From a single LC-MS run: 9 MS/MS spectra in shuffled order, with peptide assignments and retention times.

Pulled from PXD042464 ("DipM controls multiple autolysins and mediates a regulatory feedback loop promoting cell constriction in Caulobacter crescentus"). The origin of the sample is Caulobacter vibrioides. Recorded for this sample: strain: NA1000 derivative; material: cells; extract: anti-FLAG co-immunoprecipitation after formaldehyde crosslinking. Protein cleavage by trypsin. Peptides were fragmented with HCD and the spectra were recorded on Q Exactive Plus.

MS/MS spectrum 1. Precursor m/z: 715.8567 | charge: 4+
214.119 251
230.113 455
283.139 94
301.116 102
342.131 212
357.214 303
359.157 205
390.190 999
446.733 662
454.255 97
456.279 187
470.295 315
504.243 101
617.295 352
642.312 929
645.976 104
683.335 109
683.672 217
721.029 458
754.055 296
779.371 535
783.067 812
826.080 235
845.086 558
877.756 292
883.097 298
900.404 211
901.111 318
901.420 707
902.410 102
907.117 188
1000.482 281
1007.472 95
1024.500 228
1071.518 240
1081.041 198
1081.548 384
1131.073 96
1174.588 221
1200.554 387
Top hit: AAANGESVILVREETSPEDIHGMHAAR
Confidence in the match: 99%
Fragment assignments:
| m/z | ion |
|---|---|
| 214.119 | b3 |
| 301.116 | internal NGE |
| 342.131 | internal PED |
| 390.190 | y7^2+ |
| 446.733 | y8^2+ |
| 454.255 | y4 |
| 504.243 | y9^2+ |
| 617.295 | y11^2+ |
| 642.312 | y6 |
| 683.335 | y18^3+ |
| 683.672 | y18^3+ 13C |
| 721.029 | y19^3+ |
| 754.055 | y20^3+ |
| 779.371 | y7 |
| 783.067 | y21^3+ |
| 826.080 | y22^3+ |
| 845.086 | y23^3+ |
| 883.097 | y24^3+ |
| 1007.472 | y9 |
| 1024.500 | y18^2+ |
| 1081.041 | y19^2+ |
| 1081.548 | y19^2+ 13C |
Retention time: 30.4 min

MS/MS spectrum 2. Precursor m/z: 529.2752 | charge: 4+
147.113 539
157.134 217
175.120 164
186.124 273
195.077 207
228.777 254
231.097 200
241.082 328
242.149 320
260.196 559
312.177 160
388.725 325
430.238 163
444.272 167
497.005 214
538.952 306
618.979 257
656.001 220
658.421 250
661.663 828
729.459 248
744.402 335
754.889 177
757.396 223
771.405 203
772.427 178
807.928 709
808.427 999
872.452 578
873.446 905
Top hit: IQEETNRPGSDGTALRELK
Confidence in the match: 99%
Fragment assignments:
| m/z | ion |
|---|---|
| 147.113 | y1 |
| 242.149 | b2 |
| 260.196 | y2 |
| 444.272 | y8^2+ |
| 538.952 | y15^3+ |
| 658.421 | y5 |
| 729.459 | y6 |
| 757.396 | y14^2+ |
| 807.928 | y15^2+ |
| 808.427 | y15^2+ 13C |
| 872.452 | y16^2+ |
Retention time: 19.1 min

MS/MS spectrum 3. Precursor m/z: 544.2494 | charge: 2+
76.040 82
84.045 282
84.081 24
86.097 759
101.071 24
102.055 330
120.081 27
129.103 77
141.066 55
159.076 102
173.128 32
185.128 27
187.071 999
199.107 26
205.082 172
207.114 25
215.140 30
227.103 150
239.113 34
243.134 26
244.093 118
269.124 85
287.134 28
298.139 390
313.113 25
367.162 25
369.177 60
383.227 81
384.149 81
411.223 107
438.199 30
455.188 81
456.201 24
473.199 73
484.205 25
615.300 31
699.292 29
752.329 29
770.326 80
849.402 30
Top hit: ADGASAPEAIEG
Confidence in the match: 99%
Fragment assignments:
| m/z | ion |
|---|---|
| 76.040 | y1 |
| 84.045 | imm E-18 |
| 86.097 | imm L/I |
| 102.055 | imm E |
| 159.076 | a2 |
| 185.128 | internal AI |
| 187.071 | b2 |
| 199.107 | internal PE-28 |
| 205.082 | y2 |
| 215.140 | internal IE-28 |
| 227.103 | internal PE |
| 243.134 | internal IE |
| 244.093 | b3 |
| 287.134 | internal GASA |
| 298.139 | internal APE |
| 369.177 | internal APEA |
| 384.149 | b5-18 |
| 411.223 | internal PEAI |
| 455.188 | b6-18 |
| 473.199 | b6 |
| 615.300 | y6 |
| 699.292 | b8 |
| 752.329 | b9-18 |
| 770.326 | b9 |
Retention time: 21.5 min

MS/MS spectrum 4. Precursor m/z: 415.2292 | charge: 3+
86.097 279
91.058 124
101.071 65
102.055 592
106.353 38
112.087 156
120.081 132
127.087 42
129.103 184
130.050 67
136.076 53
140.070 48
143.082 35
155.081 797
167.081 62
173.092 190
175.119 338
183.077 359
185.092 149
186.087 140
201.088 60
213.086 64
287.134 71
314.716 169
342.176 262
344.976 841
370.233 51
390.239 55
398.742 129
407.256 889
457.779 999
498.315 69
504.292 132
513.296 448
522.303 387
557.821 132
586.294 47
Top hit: EAETGQLALRR
Confidence in the match: 99%
Fragment assignments:
| m/z | ion |
|---|---|
| 86.097 | imm L/I |
| 101.071 | imm Q |
| 102.055 | a1 |
| 112.087 | imm R-17 |
| 173.092 | a2 |
| 175.119 | y1 |
| 183.077 | b2-18 |
| 186.087 | internal GQ |
| 201.088 | b2 |
| 287.134 | internal TGQ |
| 314.716 | y5^2+ |
| 370.233 | y6-17^2+ |
| 398.742 | y7-17^2+ |
| 407.256 | y7^2+ |
| 457.779 | y8^2+ |
| 498.315 | y4-17 |
| 513.296 | y9-18^2+ |
| 522.303 | y9^2+ |
| 557.821 | y10^2+ |
Retention time: 16.8 min

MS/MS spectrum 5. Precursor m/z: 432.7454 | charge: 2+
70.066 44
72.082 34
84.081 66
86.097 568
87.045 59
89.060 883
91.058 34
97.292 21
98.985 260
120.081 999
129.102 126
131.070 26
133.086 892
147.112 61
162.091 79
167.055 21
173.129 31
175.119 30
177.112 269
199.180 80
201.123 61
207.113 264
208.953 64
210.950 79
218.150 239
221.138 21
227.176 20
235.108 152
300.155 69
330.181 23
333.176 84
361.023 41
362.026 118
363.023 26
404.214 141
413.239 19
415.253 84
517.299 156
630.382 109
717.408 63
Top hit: FSIIADAK
Confidence in the match: 99%
Fragment assignments:
| m/z | ion |
|---|---|
| 84.081 | imm K-17 |
| 86.097 | imm L/I |
| 120.081 | imm F |
| 129.102 | y1-18 |
| 147.112 | y1 |
| 199.180 | internal II-28 |
| 201.123 | y2-17 |
| 207.113 | a2 |
| 218.150 | y2 |
| 227.176 | internal II |
| 235.108 | b2 |
| 300.155 | internal IAD |
| 330.181 | b3-18 |
| 333.176 | y3 |
| 404.214 | y4 |
| 413.239 | internal IIAD |
| 517.299 | y5 |
| 630.382 | y6 |
| 717.408 | y7 |
Retention time: 33.1 min

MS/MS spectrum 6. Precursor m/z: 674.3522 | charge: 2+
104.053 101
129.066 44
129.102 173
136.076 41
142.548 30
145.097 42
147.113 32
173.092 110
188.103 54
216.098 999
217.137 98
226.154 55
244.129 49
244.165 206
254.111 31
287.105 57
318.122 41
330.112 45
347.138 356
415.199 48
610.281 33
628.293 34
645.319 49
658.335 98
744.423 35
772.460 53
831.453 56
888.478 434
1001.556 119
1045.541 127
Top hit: TNMIGSSLSNVPK
Confidence in the match: 99%
Fragment assignments:
| m/z | ion |
|---|---|
| 104.053 | imm M |
| 129.102 | y1-18 |
| 147.113 | y1 |
| 188.103 | a2 |
| 216.098 | b2 |
| 226.154 | y2-18 |
| 244.165 | y2 |
| 330.112 | b3-17 |
| 347.138 | b3 |
| 744.423 | y7 |
| 831.453 | y8 |
| 888.478 | y9 |
| 1001.556 | y10 |
Retention time: 34.2 min

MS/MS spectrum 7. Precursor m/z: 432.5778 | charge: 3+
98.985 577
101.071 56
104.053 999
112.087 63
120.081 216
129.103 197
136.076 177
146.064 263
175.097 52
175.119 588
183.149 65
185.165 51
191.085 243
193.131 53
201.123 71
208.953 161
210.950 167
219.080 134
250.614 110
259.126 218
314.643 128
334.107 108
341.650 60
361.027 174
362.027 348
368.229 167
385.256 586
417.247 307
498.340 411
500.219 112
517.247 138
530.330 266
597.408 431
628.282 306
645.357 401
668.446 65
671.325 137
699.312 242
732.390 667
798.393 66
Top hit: NRDNQAVLPLR
Confidence in the match: 99%
Fragment assignments:
| m/z | ion |
|---|---|
| 101.071 | imm Q |
| 112.087 | imm R-17 |
| 175.119 | y1 |
| 193.131 | y3^2+ |
| 250.614 | b4^2+ |
| 314.643 | b5^2+ |
| 341.650 | b6-17^2+ |
| 368.229 | y3-17 |
| 385.256 | y3 |
| 498.340 | y4 |
| 500.219 | b4 |
| 597.408 | y5 |
| 628.282 | b5 |
| 668.446 | y6 |
| 671.325 | a6 |
| 699.312 | b6 |
| 798.393 | b7 |
Apparently also in the isolation window: MSDILER (2+, m/z 432.22): b2 219.080, b3 334.107, y3 417.247, y4 530.330, y5 645.357, y6 732.390
Retention time: 24.4 min

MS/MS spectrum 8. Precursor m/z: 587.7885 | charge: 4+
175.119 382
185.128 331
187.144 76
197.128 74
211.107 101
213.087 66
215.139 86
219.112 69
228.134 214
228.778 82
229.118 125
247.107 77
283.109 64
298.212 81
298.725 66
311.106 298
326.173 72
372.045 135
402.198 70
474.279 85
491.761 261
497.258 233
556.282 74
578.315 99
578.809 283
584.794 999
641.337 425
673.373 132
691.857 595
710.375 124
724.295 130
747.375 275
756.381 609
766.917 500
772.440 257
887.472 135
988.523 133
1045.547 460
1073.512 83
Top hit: M(ox)YTPTGGIETLGELRTDQHGR
Confidence in the match: 99%
Fragment assignments:
| m/z | ion |
|---|---|
| 175.119 | y1 |
| 187.144 | internal TL-28 |
| 197.128 | internal TL-18 |
| 215.139 | internal TL |
| 228.134 | internal GGI |
| 247.107 | b2-64 |
| 283.109 | a2 |
| 311.106 | b2 |
| 491.761 | y8^2+ |
| 497.258 | y4 |
| 556.282 | y9^2+ |
| 584.794 | y10^2+ |
| 641.337 | y11^2+ |
| 691.857 | y12^2+ |
| 724.295 | b7 |
| 747.375 | y13-18^2+ |
| 756.381 | y13^2+ |
Retention time: 35.4 min

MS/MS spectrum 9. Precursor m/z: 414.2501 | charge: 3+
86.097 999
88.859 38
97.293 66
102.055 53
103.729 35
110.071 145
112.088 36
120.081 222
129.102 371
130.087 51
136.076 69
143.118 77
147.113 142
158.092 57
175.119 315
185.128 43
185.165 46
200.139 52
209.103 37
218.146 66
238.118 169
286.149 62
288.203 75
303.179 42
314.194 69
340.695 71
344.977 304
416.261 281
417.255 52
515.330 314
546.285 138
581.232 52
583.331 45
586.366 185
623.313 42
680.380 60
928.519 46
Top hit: IAKENVAVLQR
Confidence in the match: 99%
Fragment assignments:
| m/z | ion |
|---|---|
| 86.097 | imm L/I |
| 102.055 | imm E |
| 112.088 | imm R-17 |
| 158.092 | y1-17 |
| 175.119 | y1 |
| 185.128 | b2 |
| 200.139 | internal AK |
| 286.149 | y2-17 |
| 303.179 | y2 |
| 416.261 | y3 |
| 515.330 | y4 |
| 586.366 | y5 |
| 928.519 | y8 |
Retention time: 19.2 min